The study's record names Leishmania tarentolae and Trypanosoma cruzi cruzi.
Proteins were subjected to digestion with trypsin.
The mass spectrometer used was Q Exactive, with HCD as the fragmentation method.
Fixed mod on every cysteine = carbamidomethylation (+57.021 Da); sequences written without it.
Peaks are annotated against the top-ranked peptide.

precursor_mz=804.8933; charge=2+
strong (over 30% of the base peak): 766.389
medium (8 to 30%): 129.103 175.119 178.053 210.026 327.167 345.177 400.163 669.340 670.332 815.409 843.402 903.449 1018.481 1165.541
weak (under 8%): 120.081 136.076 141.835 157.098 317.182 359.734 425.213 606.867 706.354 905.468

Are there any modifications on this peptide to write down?
No, none to report.

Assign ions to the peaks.
120.08 (imm F), 129.10 (GV-CO internal), 136.08 (imm Y), 157.10 (GV internal), 175.12 (y1), 317.18 (a4), 327.17 (b4-H2O), 345.18 (b4), 400.16 (FDH internal), 425.21 (y3), 669.34 (y5), 766.39 (y6), 815.41 (a8), 843.40 (b8), 903.45 (y7), 1018.48 (y8), 1165.54 (y9)

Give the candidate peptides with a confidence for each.
VSTGVFDHPPFSYR
ID confidence: firm